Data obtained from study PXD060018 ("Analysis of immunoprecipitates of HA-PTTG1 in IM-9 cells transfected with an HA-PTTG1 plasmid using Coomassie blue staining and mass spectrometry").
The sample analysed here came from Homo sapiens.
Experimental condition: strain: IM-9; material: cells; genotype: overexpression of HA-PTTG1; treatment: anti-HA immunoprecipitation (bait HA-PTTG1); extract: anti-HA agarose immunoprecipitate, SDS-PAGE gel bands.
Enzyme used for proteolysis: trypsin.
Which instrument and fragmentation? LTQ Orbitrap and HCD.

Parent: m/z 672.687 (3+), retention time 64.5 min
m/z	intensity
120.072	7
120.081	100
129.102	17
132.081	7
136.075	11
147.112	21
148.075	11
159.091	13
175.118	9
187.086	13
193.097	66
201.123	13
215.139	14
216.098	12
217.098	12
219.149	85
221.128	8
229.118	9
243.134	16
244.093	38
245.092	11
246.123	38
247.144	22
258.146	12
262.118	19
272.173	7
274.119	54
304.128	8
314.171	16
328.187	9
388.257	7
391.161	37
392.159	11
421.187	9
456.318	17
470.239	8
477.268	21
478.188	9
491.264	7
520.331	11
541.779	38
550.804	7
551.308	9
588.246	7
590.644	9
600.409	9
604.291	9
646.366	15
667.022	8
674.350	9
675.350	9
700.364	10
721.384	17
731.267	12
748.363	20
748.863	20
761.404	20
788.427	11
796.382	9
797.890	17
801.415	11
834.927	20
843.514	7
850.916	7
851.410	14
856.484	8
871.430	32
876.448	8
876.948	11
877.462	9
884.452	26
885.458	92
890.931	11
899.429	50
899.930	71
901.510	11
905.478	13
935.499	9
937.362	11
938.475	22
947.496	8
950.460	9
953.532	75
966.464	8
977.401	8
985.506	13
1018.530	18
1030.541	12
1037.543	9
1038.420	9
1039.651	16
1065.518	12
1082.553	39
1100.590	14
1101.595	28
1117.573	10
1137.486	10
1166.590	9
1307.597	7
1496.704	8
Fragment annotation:
120.081	F immonium
129.102	y1-H2O
147.112	y1
219.149	a2
247.144	b2
258.146	y2-NH3
388.257	y3
520.331	y9++
590.644	y15+++
600.409	y5
646.366	y11++
667.022	precursor-NH3+++
761.404	y13++
834.927	y14++
843.514	y7
871.430	b15++
876.448	y15-H2O++
876.948	y15-NH3++
885.458	y15++
977.401	b8
1039.651	y9
Suggested sequence: FVTFDDHDPVDKIVLQK
Assignment confidence: 0.99
Alternatives: -
Modified residues: none
Elemental formula: C93H142N22O28
Intensity explained: 29%
Backbone bonds with an ion: 10 of 16
Neutral mass: 2015.039 Da
Specificity: one end was not made by the enzyme